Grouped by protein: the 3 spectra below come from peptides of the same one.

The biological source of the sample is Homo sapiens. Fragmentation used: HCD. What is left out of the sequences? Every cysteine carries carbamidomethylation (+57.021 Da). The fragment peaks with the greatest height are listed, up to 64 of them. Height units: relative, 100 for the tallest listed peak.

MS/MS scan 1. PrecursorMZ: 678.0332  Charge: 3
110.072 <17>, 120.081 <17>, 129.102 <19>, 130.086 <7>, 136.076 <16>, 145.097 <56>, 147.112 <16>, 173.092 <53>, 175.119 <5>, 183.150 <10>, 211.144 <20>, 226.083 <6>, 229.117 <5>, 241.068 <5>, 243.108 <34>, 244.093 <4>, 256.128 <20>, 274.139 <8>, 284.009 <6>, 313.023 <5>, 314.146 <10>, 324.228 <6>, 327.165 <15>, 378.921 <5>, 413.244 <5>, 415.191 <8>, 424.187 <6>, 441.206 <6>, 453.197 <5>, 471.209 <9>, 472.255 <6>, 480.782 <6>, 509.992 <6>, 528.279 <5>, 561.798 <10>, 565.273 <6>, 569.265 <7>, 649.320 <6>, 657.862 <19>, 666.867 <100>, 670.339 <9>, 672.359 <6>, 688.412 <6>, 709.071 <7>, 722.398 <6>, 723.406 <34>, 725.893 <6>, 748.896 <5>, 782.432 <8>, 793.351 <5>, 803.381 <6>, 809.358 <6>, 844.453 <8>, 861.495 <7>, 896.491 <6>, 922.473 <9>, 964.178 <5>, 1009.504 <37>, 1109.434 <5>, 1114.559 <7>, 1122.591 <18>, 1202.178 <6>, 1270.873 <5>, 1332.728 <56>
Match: TATANQIPIISAEHLTSHK, high, 99%
Marked peaks:
y1: 147.112
y4: 472.255
y6: 722.398
y8: 922.473
y9: 1009.504
y10: 1122.591
y10 2+: 561.798
y12: 1332.728
y12 2+: 666.867
y13 2+: 723.406
y15 2+: 844.453
b2: 173.092
b3: 274.139
y1-H2O: 129.102
y1-NH3: 130.086
y12-H2O 2+: 657.862
b3-H2O: 256.128
b4-H2O: 327.165
b5-H2O: 441.206
b6-H2O: 569.265
a2: 145.097
parent-NH3 3+: 672.359
IP-CO internal: 183.150
IP internal: 211.144
NQ internal: 243.108
ANQ internal: 314.146
IPI internal: 324.228
TANQ internal: 415.191
immonium H: 110.072

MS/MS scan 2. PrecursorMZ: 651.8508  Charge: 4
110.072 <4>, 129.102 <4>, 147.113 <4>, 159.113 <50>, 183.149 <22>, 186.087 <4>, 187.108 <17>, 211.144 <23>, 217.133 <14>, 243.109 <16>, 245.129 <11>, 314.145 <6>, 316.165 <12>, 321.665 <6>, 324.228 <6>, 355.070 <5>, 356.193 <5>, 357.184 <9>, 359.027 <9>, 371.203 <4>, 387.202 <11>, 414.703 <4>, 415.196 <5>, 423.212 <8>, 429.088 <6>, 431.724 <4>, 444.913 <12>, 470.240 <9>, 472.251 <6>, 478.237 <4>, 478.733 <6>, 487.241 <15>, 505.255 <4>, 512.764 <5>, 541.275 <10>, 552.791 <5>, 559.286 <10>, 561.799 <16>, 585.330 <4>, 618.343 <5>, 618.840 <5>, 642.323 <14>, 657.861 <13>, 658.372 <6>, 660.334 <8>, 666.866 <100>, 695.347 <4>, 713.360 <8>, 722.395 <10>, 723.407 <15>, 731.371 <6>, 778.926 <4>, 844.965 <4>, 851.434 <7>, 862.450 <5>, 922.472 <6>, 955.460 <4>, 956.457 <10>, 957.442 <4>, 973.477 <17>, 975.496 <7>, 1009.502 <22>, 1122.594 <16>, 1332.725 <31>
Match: SVPFAATATANQIPIISAEHLTSHK, high, 99%
Marked peaks:
y1: 147.113
y3: 371.203
y4: 472.251
y5: 585.330
y6: 722.395
y7: 851.434
y8: 922.472
y9: 1009.502
y9 2+: 505.255
y10: 1122.594
y10 2+: 561.799
y11 2+: 618.343
y12: 1332.725
y12 2+: 666.866
y12 3+: 444.913
y13 2+: 723.407
b2: 187.108
y1-H2O: 129.102
y10-H2O 2+: 552.791
y12-H2O 2+: 657.861
y14-NH3 2+: 778.926
a2: 159.113
IP-CO internal: 183.149
AN internal: 186.087
IP internal: 211.144
PF-CO internal: 217.133
NQ internal: 243.109
PF internal: 245.129
ANQ internal: 314.145
PFA internal: 316.165
IPI internal: 324.228
NQI internal: 356.193
PFAA internal: 387.202
TANQ internal: 415.196
PFAATA internal: 559.286
immonium H: 110.072
y11 2+ isotope: 618.840

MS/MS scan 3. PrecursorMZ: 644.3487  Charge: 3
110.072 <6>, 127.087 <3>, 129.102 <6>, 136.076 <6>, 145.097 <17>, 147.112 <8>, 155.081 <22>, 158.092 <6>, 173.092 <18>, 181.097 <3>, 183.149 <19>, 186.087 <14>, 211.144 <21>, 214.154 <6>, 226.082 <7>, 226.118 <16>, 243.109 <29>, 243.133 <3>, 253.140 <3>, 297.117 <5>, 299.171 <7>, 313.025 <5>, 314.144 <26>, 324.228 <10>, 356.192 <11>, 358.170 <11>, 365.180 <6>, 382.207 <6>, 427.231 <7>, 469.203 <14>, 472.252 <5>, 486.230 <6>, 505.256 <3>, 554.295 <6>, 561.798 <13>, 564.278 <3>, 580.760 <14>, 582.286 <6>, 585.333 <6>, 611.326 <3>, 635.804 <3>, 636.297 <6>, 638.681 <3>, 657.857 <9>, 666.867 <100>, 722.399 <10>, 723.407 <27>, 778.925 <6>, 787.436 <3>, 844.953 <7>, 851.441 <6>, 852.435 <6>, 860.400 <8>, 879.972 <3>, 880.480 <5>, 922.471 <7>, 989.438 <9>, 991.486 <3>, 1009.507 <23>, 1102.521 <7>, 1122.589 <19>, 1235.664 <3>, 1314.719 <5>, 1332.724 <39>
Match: ATANQIPIISAEHLTSHK, high, 99%
Marked peaks:
y1: 147.112
y4: 472.252
y5: 585.333
y6: 722.399
y7: 851.441
y8: 922.471
y9: 1009.507
y9 2+: 505.256
y10: 1122.589
y10 2+: 561.798
y11: 1235.664
y12: 1332.724
y12 2+: 666.867
y13 2+: 723.407
y14 2+: 787.436
y16 2+: 879.972
b2: 173.092
b4: 358.170
b5: 486.230
y1-H2O: 129.102
y9-H2O: 991.486
y12-H2O: 1314.719
y12-H2O 2+: 657.857
y14-NH3 2+: 778.925
b2-H2O: 155.081
b3-H2O: 226.118
b5-NH3: 469.203
b6-NH3: 582.286
a2: 145.097
parent-NH3 3+: 638.681
AN-CO internal: 158.092
IP-CO internal: 183.149
AN internal: 186.087
IP internal: 211.144
NQ internal: 243.109
ANQ internal: 314.144
IPI internal: 324.228
NQI internal: 356.192
ANQI internal: 427.231
immonium H: 110.072
y16 2+ isotope: 880.480

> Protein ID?
Muscleblind-like protein 1 (MBNL1, Q9NR56).

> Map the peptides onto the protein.
SVPFAATATANQIPIISAEHLTSHK (359-383), TATANQIPIISAEHLTSHK (365-383), ATANQIPIISAEHLTSHK (366-383).

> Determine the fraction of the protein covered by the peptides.
25 of 388 residues; coverage 6%.